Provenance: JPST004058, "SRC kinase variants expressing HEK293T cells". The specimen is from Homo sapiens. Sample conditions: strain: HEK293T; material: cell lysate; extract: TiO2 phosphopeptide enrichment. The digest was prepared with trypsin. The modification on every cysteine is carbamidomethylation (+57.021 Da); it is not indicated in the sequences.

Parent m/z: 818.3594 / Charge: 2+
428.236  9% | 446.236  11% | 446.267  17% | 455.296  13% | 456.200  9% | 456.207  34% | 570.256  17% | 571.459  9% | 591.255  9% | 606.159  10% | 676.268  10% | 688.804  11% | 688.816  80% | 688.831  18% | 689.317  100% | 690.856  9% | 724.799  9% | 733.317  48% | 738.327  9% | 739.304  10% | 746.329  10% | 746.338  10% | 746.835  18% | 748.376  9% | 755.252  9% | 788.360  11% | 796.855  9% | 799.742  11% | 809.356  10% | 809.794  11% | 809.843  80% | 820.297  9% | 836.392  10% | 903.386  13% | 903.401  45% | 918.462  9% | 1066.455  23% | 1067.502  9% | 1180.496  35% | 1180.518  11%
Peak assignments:
m/z 446.267: y4+
m/z 903.401: y7+
m/z 1066.455: y8+
m/z 1180.496: y9+
m/z 688.816: y11++
m/z 746.329: y12++
m/z 456.207: b5+
m/z 570.256: b6+
m/z 733.317: b7+
m/z 809.356: p-H2O++
m/z 809.843: p-NH3++
m/z 689.317: y11++ iso1
m/z 746.835: y12++ iso1
Rank 1: SGDPVNYY(ph)VDTAVR
ID confidence: 90%
Calculated mass: 1634.6978 Da
Precursor mass error: +4.0 ppm
Intensity explained: 65%
Backbone bonds with an ion: 6 of 13
Source protein: Small ribosomal subunit protein uS3 (RPS3, P23396)
Location: 160-173
Species: Homo sapiens
Precursor neutral mass: 1634.704 Da
Residues the ladder does not order: S1-G2, P4-V5, Y8-D10, T11-R14